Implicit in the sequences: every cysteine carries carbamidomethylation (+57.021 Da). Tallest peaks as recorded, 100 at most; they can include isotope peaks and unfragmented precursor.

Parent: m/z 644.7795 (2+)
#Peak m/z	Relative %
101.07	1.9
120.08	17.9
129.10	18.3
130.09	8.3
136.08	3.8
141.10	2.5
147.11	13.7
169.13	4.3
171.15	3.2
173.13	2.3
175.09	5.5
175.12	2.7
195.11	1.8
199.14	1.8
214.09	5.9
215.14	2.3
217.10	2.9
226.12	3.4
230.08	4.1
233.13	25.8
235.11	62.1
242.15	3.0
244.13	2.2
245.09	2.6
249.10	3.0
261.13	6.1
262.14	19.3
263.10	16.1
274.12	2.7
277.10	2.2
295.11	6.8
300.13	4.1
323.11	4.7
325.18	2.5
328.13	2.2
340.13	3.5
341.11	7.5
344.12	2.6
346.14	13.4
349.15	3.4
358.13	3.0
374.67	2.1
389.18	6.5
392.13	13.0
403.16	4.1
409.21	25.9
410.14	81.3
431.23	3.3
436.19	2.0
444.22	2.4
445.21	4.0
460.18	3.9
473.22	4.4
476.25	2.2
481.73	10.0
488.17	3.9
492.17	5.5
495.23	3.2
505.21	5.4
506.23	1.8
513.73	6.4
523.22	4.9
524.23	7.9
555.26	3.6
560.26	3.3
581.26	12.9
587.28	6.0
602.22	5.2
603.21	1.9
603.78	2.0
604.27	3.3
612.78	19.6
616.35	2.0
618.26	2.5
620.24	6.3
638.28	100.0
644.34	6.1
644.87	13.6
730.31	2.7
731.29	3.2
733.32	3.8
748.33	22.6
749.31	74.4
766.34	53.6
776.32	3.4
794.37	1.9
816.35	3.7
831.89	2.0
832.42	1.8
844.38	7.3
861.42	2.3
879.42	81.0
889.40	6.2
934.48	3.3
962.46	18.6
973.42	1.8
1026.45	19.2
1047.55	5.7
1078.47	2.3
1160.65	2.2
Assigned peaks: 147.11 [y1 +K] | 262.14 [y2 +D] | 409.21 [y3 +F] | 524.23 [y4 +D] | 581.26 [y5 +G] | 638.28 [y6 +G] | 766.34 [y7 +Q] | 879.42 [y8 +I] | 1026.45 [y9 +M[+15.9949]] | 513.73 [y9++] | 263.10 [b2 +DF] | 410.14 [b3 +M[+15.9949]] | 523.22 [b4 +I] | 129.10 [y1-H2O] | 130.09 [y1-NH3] | 244.13 [y2-H2O] | 506.23 [y4-H2O] | 748.33 [y7-H2O] | 749.31 [y7-NH3] | 374.67 [y7-H2O++] | 861.42 [y8-H2O] | 962.46 [y9-CH4SO] | 481.73 [y9-CH4SO++] | 245.09 [b2-H2O] | 346.14 [b3-CH4SO] | 392.13 [b3-H2O] | 505.21 [b4-H2O] | 816.35 [b8-CH4SO] | 235.11 [a2] | 495.23 [a4] | 612.78 [p-CH4SO++] | 230.08 [internal GGD] | 233.13 [internal M[+15.9949]I-CO] | 242.15 [internal IQ] | 261.13 [internal M[+15.9949]I] | 295.11 [internal FM[+15.9949]] | 358.13 [internal QGGD] | 389.18 [internal M[+15.9949]IQ] | 101.07 [imm(Q)] | 120.08 [imm(F)]
Assignment: DFM[+15.9949]IQGGDFDK
ID confidence: very strong
PTMs: oxidation on M3
Chemical formula: C56H81N13O20S
Calculated mass: 1287.5442 Da
Mass error: +0.2 ppm
Bond coverage: 9 of 10
Protein match: Peptidyl-prolyl cis-trans isomerase (KIW84_066604, A0A9D5ABT5)
Location: 140-150
Precursor neutral mass: 1287.544 Da

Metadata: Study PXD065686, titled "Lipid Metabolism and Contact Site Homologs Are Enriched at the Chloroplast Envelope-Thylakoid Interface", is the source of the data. Material from Lathyrus oleraceus was analysed. The peptides come from proteins digested with trypsin. Analysis was carried out on Orbitrap Eclipse.